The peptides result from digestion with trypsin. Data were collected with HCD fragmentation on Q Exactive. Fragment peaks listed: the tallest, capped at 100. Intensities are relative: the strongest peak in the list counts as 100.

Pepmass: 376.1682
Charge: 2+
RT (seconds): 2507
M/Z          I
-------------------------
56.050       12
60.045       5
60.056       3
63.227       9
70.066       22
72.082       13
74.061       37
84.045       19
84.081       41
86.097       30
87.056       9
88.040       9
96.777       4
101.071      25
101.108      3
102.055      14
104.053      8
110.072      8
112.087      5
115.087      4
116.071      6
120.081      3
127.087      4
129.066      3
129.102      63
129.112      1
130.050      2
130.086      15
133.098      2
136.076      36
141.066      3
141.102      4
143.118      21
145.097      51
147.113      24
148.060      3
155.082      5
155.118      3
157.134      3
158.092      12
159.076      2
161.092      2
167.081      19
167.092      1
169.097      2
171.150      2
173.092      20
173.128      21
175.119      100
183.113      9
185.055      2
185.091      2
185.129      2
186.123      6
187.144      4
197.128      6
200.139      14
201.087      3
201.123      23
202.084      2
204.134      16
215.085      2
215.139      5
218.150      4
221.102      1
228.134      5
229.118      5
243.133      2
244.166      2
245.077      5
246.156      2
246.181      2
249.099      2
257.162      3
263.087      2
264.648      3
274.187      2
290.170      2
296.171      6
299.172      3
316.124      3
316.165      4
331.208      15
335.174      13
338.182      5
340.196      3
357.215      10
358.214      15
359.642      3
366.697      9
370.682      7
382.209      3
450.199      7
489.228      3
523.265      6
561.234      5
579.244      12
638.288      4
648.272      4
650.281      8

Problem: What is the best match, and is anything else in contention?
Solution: TAEDMGK
Assignment confidence: high

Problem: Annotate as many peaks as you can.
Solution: 147.113 (y1+), 204.134 (y2+), 335.174 (y3+), 450.199 (y4+), 579.244 (y5+), 650.281 (y6+), 173.092 (b2+), 129.102 (y1-H2O+), 130.086 (y1-NH3+), 186.123 (y2-H2O+), 561.234 (y5-H2O+), 155.082 (b2-H2O+), 74.061 (a1+), 145.097 (a2+), 84.045 (E-H2O immonium), 84.081 (K-NH3 immonium), 88.040 (D immonium), 101.108 (K immonium), 102.055 (E immonium), 104.053 (M immonium)

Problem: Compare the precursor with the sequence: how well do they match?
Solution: m/z calculated: 376.1682. Resulting error: +0.1 ppm.

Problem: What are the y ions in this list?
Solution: y1, y2, y3, y4, y5 and y6.

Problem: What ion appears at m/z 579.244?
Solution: The signal at m/z 579.244 corresponds to y5+, namely the last 5 residues (EDMGK), charge 1+.